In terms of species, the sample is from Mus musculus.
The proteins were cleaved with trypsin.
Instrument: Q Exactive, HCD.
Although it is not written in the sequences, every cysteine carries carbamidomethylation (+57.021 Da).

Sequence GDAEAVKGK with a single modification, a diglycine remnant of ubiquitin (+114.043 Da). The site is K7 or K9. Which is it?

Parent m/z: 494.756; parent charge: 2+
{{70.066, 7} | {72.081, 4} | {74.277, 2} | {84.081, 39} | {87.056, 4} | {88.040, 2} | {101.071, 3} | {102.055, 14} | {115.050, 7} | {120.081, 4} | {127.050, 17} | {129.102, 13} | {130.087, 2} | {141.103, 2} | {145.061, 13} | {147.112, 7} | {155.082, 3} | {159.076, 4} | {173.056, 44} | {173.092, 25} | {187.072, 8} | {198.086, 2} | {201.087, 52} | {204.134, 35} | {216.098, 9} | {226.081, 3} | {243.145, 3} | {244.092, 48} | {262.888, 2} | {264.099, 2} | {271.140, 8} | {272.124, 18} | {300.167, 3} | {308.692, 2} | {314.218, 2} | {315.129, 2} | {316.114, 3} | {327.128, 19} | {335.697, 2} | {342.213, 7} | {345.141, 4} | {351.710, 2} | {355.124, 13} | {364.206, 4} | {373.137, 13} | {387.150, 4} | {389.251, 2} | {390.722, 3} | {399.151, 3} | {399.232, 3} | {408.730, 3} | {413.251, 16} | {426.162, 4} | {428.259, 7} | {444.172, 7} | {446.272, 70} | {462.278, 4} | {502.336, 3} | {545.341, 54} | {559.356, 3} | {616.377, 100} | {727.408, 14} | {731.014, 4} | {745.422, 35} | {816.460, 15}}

Checked against y1 at 147.112 and y2 at 204.134: K7 fits, no fit for K9. K7 carries the modification: GDAEAVK[GG]GK.

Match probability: 0.99
Fragment annotation: [(147.112, "y1"), (204.134, "y2"), (446.272, "y3"), (545.341, "y4"), (616.377, "y5"), (308.692, "y5++"), (745.422, "y6"), (816.460, "y7"), (408.730, "y7++"), (173.056, "b2"), (244.092, "b3"), (373.137, "b4"), (444.172, "b5"), (129.102, "y1-H2O"), (130.087, "y1-NH3"), (428.259, "y3-H2O"), (727.408, "y6-H2O"), (364.206, "y6-H2O++"), (226.081, "b3-H2O"), (355.124, "b4-H2O"), (426.162, "b5-H2O"), (145.061, "a2"), (216.098, "a3"), (345.141, "a4"), (159.076, "internal DA-CO"), (173.092, "internal AE-CO"), (187.072, "internal DA"), (201.087, "internal AE"), (272.124, "internal AEA"), (300.167, "internal K[GG]G"), (314.218, "internal VK[GG]-CO"), (316.114, "internal DAE"), (342.213, "internal VK[GG]"), (387.150, "internal DAEA"), (399.232, "internal VK[GG]G"), (413.251, "internal AVK[GG]"), (72.081, "imm(V)"), (84.081, "imm(K-NH3)"), (88.040, "imm(D)"), (102.055, "imm(E)")]